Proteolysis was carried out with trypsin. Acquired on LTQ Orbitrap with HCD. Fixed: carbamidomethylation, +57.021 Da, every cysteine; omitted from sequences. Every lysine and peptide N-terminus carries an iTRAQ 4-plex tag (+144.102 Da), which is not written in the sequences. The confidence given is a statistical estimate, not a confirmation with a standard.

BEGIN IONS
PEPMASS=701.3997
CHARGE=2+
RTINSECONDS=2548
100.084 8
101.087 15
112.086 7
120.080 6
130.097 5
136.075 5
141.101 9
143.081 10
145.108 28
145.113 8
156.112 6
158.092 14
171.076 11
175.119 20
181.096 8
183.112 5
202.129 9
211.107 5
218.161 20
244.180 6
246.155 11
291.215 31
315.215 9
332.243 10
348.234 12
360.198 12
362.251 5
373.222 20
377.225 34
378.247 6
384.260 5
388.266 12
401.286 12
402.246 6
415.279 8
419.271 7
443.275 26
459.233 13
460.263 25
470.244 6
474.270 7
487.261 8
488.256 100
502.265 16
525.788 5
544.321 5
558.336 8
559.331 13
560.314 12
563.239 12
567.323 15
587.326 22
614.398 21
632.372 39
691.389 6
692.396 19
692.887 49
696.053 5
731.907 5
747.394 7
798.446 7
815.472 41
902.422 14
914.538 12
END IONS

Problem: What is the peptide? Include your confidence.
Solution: TNQVNSGGVLLR
Confidence in the match: 0.99

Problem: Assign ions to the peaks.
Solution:
immonium R-NH3 112.086
cleaved tag 145.108
y1-NH3 158.092
y1 175.119
a1 218.161
b1 246.155
b2 360.198
y3-NH3 384.260
y3 401.286
a3 460.263
b3-H2O 470.244
b3 488.256
a4 559.331
b4 587.326
y6 614.398
precursor-H2O++ 692.396
precursor-NH3++ 692.887
y8-NH3 798.446
y8 815.472
y9 914.538

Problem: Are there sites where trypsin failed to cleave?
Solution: Zero.

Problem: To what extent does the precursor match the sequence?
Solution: Calculated m/z: 701.4002; error: -0.7 ppm.

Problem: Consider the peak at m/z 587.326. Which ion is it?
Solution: Ion: b4. m/z: 587.326. Corresponds to the first 4 residues (TNQV), charge 1+.

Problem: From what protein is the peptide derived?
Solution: Complement C1q subcomponent subunit C (C1QC, P02747), residues 199 to 210.